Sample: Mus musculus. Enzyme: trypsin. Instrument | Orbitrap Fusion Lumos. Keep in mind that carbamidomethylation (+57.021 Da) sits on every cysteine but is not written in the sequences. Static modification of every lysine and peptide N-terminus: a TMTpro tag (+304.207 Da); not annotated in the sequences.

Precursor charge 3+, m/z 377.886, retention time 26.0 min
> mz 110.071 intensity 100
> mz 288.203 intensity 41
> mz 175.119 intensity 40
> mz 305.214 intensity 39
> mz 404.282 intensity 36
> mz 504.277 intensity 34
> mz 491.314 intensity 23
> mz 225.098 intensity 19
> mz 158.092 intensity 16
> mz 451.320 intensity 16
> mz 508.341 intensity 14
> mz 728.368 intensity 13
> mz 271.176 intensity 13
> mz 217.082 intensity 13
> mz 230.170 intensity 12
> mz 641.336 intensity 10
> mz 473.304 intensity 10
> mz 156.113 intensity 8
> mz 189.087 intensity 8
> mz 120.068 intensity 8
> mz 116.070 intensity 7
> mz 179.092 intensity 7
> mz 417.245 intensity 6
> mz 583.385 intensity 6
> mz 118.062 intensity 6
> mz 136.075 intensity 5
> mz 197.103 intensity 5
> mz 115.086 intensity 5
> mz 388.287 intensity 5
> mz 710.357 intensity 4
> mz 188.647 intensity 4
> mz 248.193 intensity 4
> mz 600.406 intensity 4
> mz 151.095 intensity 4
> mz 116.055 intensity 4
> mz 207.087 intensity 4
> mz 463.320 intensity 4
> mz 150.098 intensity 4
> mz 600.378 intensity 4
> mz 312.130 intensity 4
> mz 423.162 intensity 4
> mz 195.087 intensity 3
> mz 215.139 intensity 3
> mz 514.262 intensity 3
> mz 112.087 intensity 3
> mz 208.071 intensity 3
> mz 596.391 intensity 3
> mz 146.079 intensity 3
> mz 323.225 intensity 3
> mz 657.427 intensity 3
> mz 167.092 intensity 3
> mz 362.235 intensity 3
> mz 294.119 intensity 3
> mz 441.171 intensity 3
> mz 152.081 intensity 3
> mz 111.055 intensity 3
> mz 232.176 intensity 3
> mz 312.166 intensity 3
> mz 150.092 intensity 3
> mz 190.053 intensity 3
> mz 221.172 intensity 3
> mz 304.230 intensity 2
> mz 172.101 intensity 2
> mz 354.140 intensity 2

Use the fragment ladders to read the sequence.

With a charge of 3+, the precursor at m/z 377.886 amounts to 1130.636 Da as a neutral molecule.

Starting from water plus a proton (19.018), the y series reads from the C-terminus:
y1 175.119: +156.101 = R
y2 288.203: +113.084 = L/I
y3 417.245: +129.042 = E
y4 504.277: +87.032 = S
y5 641.336: +137.059 = H
y6 728.368: +87.032 = S
The gap from the last y ion to the whole peptide (MH+) is 403.28, which corresponds to V with the terminal +304.21

Reading from the N-terminal end, the b series starts at a proton (1.007):
b1 404.282: +403.275 = V with the terminal +304.21
b2 491.314: +87.032 = S

Record: peptide VSHSELR, matched; mass 1130.637 Da, calculated. Caveat: nothing in these steps tells L from I.

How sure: high, 99%
Peaks accounted for:
- immonium H, 110.071
- immonium R-NH3, 112.087
- y1-NH3, 158.092
- y1, 175.119
- SE-CO internal, 189.087
- SH-CO internal, 197.103
- SH-H2O internal, 207.087
- SE internal, 217.082
- SH internal, 225.098
- y2-NH3, 271.176
- y2, 288.203
- SHS-H2O internal, 294.119
- whole tag, 305.214
- SHS internal, 312.130
- y5-H2O^2+, 312.166
- HSE internal, 354.140
- b1, 404.282
- y3, 417.245
- SHSE internal, 441.171
- a2, 463.320
- b2-H2O, 473.304
- b2, 491.314
- y4, 504.277
- a3, 600.378
- y5, 641.336
- y6-H2O, 710.357
- y6, 728.368